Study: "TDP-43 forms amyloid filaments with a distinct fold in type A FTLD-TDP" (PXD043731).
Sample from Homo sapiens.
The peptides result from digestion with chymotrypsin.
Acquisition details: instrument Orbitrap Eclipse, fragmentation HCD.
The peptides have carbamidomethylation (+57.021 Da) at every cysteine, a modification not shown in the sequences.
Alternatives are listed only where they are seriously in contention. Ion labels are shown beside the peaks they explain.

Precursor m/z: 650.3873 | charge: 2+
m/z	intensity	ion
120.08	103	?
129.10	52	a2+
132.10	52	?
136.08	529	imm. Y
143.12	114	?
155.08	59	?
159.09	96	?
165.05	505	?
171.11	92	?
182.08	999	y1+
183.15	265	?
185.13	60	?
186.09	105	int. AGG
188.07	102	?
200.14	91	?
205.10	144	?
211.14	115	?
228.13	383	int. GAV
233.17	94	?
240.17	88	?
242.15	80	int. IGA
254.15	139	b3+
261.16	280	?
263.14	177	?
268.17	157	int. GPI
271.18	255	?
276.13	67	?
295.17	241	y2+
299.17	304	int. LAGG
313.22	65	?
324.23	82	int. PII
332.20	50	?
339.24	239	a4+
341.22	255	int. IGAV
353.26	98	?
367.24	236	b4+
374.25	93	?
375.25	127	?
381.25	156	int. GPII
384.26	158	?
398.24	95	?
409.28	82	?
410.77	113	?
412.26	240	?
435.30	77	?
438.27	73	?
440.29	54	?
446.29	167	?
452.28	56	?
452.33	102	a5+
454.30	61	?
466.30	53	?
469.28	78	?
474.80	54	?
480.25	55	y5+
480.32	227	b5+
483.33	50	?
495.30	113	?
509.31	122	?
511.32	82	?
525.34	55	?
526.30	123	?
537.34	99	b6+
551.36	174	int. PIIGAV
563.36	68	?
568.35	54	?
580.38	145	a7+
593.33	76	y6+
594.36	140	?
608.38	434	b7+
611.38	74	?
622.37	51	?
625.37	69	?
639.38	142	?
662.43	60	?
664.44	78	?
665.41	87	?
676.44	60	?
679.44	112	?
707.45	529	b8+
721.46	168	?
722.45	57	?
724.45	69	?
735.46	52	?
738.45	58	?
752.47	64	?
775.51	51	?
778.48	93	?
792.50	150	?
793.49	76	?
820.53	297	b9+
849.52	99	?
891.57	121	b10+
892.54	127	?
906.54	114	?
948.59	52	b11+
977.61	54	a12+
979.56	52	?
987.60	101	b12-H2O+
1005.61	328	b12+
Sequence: VGPIIGAVLAGGLY (very high)
Calculated mass: 1298.7598 Da; Intensity explained: 48%; Protein match: Aquaporin-4 (AQP4, P55087); Position in protein: 235-248; Protein's organism: Homo sapiens; Neutral mass: 1298.760 Da